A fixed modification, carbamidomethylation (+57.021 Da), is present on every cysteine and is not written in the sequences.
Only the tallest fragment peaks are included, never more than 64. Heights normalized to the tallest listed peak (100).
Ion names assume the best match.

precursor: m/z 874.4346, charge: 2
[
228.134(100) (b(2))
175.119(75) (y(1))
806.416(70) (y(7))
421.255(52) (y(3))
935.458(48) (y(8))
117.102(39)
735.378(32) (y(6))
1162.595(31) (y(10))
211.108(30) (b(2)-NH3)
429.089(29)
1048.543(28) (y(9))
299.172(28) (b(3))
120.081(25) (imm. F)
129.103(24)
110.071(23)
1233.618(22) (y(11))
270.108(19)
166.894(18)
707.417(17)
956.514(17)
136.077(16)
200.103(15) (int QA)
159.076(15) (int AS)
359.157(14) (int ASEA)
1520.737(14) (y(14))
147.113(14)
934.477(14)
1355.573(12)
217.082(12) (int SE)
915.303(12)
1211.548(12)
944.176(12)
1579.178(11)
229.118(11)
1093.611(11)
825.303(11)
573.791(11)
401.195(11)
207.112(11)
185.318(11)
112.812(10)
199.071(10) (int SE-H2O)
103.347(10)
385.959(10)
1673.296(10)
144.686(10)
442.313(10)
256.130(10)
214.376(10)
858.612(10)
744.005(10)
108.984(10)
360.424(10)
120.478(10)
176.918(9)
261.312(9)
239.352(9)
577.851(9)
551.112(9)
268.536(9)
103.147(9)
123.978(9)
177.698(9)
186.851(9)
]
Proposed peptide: VQASEANLQ[+0.9840]AAQDFVR 0.99
PTMs: deamidation on Q9; Formula: C74H118N22O27; Mass error: +0.6 ppm; Bonds covered: 10 of 15; Species: Homo sapiens

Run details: The sample comes from Homo sapiens. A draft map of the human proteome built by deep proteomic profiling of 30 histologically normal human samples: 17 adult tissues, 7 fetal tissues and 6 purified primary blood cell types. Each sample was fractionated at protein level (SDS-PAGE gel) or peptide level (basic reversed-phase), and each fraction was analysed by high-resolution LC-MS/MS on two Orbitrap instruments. Sample conditions: clinical group: histologically normal; time: adult; material: monocytes; extract: SDS-PAGE gel protein fractionation; method: gel fractionation, LTQ Orbitrap Velos; fraction: 16. Spectra were acquired by HCD fragmentation.